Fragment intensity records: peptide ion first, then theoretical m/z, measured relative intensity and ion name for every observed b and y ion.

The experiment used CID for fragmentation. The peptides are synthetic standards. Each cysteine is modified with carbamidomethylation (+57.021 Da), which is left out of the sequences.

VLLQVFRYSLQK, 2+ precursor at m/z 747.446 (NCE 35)
(213.160 5) "b2+"
(275.171 10) "y2+"
(326.244 8) "b3+"
(388.255 10) "y3+"
(397.730 2) "y6++"
(428.774 4) "b7++"
(454.302 14) "b4+"
(471.264 1) "y7++"
(475.287 14) "y4+"
(510.305 3) "b8++"
(520.798 2) "y8++"
(553.371 13) "b5+"
(584.827 30) "y9++"
(610.364 5) "b10++"
(638.351 22) "y5+"
(641.369 100) "y10++"
(674.393 10) "b11++"
(697.911 30) "y11++"
(700.439 4) "b6+"
(794.452 28) "y6+"
(856.540 31) "b7+"
(941.520 80) "y7+"
(1019.604 27) "b8+"
(1040.589 47) "y8+"
(1106.636 39) "b9+"
(1168.647 34) "y9+"
(1219.720 96) "b10+"
(1281.731 19) "y10+"
(1347.778 66) "b11+"

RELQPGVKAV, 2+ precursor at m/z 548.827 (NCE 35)
(189.123 3) "y2+"
(317.218 15) "y3+"
(341.188 3) "b6++"
(390.722 3) "b7++"
(399.235 3) "b3+"
(454.769 4) "b8++"
(490.288 100) "b9++"
(527.294 48) "b4+"
(570.361 21) "y6+"
(624.346 1) "b5+"
(681.368 10) "b6+"
(780.436 79) "b7+"
(908.531 12) "b8+"

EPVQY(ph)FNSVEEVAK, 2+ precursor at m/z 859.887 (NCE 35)
(317.218 10) "y3+"
(326.171 2) "b3+"
(446.261 18) "y4+"
(454.230 3) "b4+"
(575.304 62) "y5+"
(633.276 6) "y10++"
(674.372 28) "y6+"
(697.259 71) "b5+"
(746.840 41) "y12++"
(761.404 54) "y7+"
(795.366 10) "y13++"
(844.328 2) "b6+"
(875.447 50) "y8+"
(958.371 2) "b7+"
(1022.515 100) "y9+"
(1045.403 1) "b8+"
(1144.471 3) "b9+"
(1265.545 53) "y10+"
(1273.514 2) "b10+"
(1393.604 4) "y11+"
(1402.556 1) "b11+"
(1492.672 3) "y12+"
(1501.625 2) "b12+"
(1572.662 1) "b13+"

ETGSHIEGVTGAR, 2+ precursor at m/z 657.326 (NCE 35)
(231.098 2) "b2+"
(246.156 3) "y2+"
(288.119 1) "b3+"
(303.178 7) "y3+"
(313.151 2) "b6++"
(345.182 2) "y7++"
(375.151 1) "b4+"
(377.672 3) "b7++"
(401.725 4) "y8++"
(404.225 34) "y4+"
(406.183 2) "b8++"
(455.717 3) "b9++"
(470.254 55) "y9++"
(503.294 7) "y5+"
(506.241 8) "b10++"
(512.210 14) "b5+"
(513.770 19) "y10++"
(534.751 6) "b11++"
(542.281 56) "y11++"
(560.315 56) "y6+"
(570.270 10) "b12++"
(592.805 80) "y12++"
(625.294 73) "b6+"
(689.358 100) "y7+"
(754.337 17) "b7+"
(802.442 68) "y8+"
(811.358 5) "b8+"
(910.427 15) "b9+"
(939.501 19) "y9+"
(1011.474 5) "b10+"
(1026.533 3) "y10+"
(1068.496 4) "b11+"
(1083.554 5) "y11+"
(1139.533 5) "b12+"
(1184.602 18) "y12+"

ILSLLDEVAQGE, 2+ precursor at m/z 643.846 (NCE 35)
(205.082 22) "y2+"
(227.175 3) "b2+"
(314.207 6) "b3+"
(333.140 24) "y3+"
(404.178 63) "y4+"
(427.292 12) "b4+"
(503.246 50) "y5+"
(540.376 46) "b5+"
(632.289 35) "y6+"
(655.403 22) "b6+"
(747.316 64) "y7+"
(784.445 45) "b7+"
(860.400 11) "y8+"
(883.513 94) "b8+"
(954.551 46) "b9+"
(973.484 7) "y9+"
(1060.516 5) "y10+"
(1082.609 100) "b10+"
(1139.631 20) "b11+"

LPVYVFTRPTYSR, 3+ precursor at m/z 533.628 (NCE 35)
(211.144 9) "b2+"
(310.213 6) "b3+"
(440.735 16) "y7++"
(473.276 6) "b4+"
(488.784 19) "b8++"
(514.270 56) "y8++"
(563.804 34) "y9++"
(572.344 3) "b5+"
(623.315 12) "y5+"
(645.336 97) "y10++"
(694.870 100) "y11++"
(743.396 81) "y12++"

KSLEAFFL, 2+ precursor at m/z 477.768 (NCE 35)
(279.170 56) "y2+"
(329.218 3) "b3+"
(412.221 25) "b7++"
(426.239 19) "y3+"
(458.261 16) "b4+"
(497.276 10) "y4+"
(529.298 21) "b5+"
(626.318 5) "y5+"
(676.366 73) "b6+"
(739.403 1) "y6+"
(823.435 100) "b7+"

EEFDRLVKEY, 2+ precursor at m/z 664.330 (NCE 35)
(259.092 2) "b2+"
(311.124 4) "y2+"
(404.240 5) "y6++"
(439.219 22) "y3+"
(445.224 3) "b7++"
(509.272 5) "b8++"
(521.188 2) "b4+"
(535.287 15) "y8++"
(538.287 4) "y4+"
(573.793 100) "b9++"
(599.809 8) "y9++"
(651.371 2) "y5+"
(677.289 4) "b5+"
(790.373 8) "b6+"
(807.472 13) "y6+"
(889.441 46) "b7+"
(922.499 3) "y7+"
(1017.536 34) "b8+"
(1069.568 5) "y8+"

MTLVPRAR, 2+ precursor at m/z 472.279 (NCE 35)
(175.119 24) "y1+"
(233.095 12) "b2+"
(246.156 6) "y2+"
(250.159 18) "y4++"
(299.693 18) "y5++"
(346.180 21) "b3+"
(356.235 26) "y6++"
(385.223 9) "b7++"
(402.257 6) "y3+"
(406.759 35) "y7++"
(445.248 26) "b4+"
(499.310 100) "y4+"
(598.378 24) "y5+"
(698.402 9) "b6+"
(711.462 24) "y6+"
(769.439 29) "b7+"
(812.510 6) "y7+"

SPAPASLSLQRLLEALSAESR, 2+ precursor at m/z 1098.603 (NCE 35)
(391.194 3) "y3+"
(424.219 3) "b5+"
(462.231 6) "y4+"
(549.263 17) "y5+"
(611.351 3) "b12++"
(624.335 6) "b7+"
(662.347 16) "y6+"
(686.881 3) "y12++"
(711.367 5) "b8+"
(732.414 3) "b14++"
(733.384 98) "y7+"
(743.423 6) "y13++"
(786.939 8) "y14++"
(843.481 6) "y15++"
(862.427 19) "y8+"
(867.991 5) "b17++"
(886.997 9) "y16++"
(903.510 5) "b18++"
(922.515 5) "y17++"
(952.510 9) "b10+"
(968.031 3) "b19++"
(971.042 70) "y18++"
(975.511 27) "y9+"
(1006.560 53) "y19++"
(1011.547 6) "b20++"
(1055.087 9) "y20++"
(1088.595 38) "y10+"
(1108.611 8) "b11+"
(1221.695 9) "b12+"
(1244.696 6) "y11+"
(1334.779 19) "b13+"
(1372.754 2) "y12+"
(1463.822 100) "b14+"
(1485.838 5) "y13+"
(1534.859 12) "b15+"
(1572.870 5) "y14+"
(1647.943 19) "b16+"
(1734.975 5) "b17+"
(1806.012 5) "b18+"
(1935.055 56) "b19+"